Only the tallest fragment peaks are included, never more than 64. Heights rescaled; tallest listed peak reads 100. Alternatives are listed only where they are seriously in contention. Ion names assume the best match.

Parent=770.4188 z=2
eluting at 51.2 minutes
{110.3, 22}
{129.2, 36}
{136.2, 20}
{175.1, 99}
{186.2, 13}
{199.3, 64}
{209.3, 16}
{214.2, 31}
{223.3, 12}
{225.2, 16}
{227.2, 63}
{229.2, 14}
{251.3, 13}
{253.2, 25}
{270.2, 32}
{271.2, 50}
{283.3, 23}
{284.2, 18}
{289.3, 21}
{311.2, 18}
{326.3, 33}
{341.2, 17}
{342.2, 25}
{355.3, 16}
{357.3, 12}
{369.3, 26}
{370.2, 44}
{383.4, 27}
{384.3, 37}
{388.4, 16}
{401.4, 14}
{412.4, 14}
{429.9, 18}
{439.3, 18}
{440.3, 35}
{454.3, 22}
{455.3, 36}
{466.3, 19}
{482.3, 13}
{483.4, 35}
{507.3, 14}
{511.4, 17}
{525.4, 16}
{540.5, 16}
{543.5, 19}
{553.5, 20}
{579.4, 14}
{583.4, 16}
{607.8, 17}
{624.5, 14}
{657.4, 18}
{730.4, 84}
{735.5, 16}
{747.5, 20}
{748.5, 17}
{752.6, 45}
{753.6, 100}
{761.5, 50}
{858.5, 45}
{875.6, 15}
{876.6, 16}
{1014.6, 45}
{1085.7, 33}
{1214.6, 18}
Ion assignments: y1 +R = 175.1, y7 = 730.4, y8 +K = 858.5, y8++ = 429.9, y10 +GV = 1014.6, y11 +A = 1085.7, y11++ = 543.5, y12 +E = 1214.6, y12++ = 607.8, y13++ +V = 657.4, b2 +(ac)-AL = 227.2, b3 +V = 326.3, b4 +E = 455.3, b6 +AG = 583.4, b9++ +VKP = 454.3, y2-NH3 = 229.2, b2-H2O = 209.3, a2 = 199.3, precursor-H2O++ = 761.5
Match: (ac)-ALVEAGVKPC(cam)GLGAR [more likely than not]
Precursor neutral mass: 1538.823 Da

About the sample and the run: The sample was obtained from Salmonella phage SPN3US. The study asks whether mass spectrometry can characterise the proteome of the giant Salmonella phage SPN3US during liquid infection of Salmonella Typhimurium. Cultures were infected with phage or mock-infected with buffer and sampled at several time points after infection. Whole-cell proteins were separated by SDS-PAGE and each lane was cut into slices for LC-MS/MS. Sample conditions: material: cells; medium: M9CA medium with glucose. The protease here was trypsin. Source instrument: Orbitrap Fusion Lumos. Fragment masses are of low resolution, good to about 0.5 m/z.